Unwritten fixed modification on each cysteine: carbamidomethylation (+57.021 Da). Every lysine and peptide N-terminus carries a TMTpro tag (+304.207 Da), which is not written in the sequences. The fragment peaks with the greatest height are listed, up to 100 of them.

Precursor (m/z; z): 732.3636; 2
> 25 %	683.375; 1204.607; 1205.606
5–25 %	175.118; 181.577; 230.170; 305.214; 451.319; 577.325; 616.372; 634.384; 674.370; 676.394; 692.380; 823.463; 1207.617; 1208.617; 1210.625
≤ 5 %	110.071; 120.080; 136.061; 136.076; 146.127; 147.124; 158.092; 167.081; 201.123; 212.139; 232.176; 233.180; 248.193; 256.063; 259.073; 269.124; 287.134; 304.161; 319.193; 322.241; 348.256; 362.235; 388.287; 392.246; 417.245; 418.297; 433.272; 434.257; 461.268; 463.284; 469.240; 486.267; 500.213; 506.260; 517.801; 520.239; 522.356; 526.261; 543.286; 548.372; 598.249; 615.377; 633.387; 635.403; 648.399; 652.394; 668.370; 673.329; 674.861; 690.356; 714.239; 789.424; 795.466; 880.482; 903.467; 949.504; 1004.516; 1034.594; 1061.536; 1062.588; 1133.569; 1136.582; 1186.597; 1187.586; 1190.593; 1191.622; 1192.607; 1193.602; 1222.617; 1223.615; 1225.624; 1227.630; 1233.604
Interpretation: GTNVFGS[Phospho]LER
Reliability: secure
Theoretical neutral mass: 1462.7142 Da; Mass error: -1.1 ppm; Matched intensity: 40%; Backbone bonds with an ion: 9 of 9; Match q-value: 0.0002; Residues whose order the peaks leave open: none
Fragment ions:
y1 175.118
y2 304.161
y3 417.245
b1 362.235
b2 463.284
b3 577.325
b4 676.394
b5 823.463
b6 880.482
y1-NH3 158.092
y2-NH3 287.134
y4-H3PO4 486.267
y5-H3PO4 543.286
y6-H3PO4 690.356
y7-H3PO4 789.424
y8-H3PO4 903.467
y9-H3PO4 1004.516
b7-H3PO4 949.504
b8-H3PO4 1062.588
b9-H3PO4 1191.622
a4 648.399
a5 795.466
precursor-H3PO4++ 683.375
F immonium 120.080
cleaved tag 305.214

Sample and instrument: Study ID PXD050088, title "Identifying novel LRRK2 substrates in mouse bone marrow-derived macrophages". The sample originates from Mus musculus. Sample details: material: bone marrow-derived macrophages. The protein sample was treated with trypsin for digestion. These are HCD spectra acquired on Orbitrap Eclipse.